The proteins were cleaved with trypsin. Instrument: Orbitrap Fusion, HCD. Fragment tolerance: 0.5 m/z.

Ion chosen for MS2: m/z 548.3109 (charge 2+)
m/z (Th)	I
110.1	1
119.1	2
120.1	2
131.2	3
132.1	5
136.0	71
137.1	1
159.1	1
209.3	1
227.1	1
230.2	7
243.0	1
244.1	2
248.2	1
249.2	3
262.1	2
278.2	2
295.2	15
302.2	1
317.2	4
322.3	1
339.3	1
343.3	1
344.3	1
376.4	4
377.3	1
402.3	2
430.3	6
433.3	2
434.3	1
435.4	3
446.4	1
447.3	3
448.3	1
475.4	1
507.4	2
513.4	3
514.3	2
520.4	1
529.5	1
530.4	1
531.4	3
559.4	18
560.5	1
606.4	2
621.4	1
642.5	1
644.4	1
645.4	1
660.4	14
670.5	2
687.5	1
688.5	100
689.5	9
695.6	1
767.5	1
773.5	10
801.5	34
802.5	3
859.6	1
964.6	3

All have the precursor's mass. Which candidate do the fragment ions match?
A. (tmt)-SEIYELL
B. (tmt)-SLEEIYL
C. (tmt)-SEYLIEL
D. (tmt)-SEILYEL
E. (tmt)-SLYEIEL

Option B: (tmt)-SLEEIYL. Count of matched b and y ions: 5 for A, 8 for B, 4 for C, 5 for D and 4 for E.

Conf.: probable, 85%
Lower-ranked matches: (tmt)-SIEELYL (outside chance, 5%); (tmt)-SLEEIYI (outside chance, 5%)
Assignments (first sequence): 132.1: y1, 295.2: y2, 317.2: b1, 430.3: b2, 559.4: b3, 688.5: b4, 801.5: b5, 964.6: b6, 278.2: y2-NH3, 531.4: a3, 660.4: a4, 773.5: a5, 136.0: immonium Y, 560.5: b3 M+1, 689.5: b4 M+1, 802.5: b5 M+1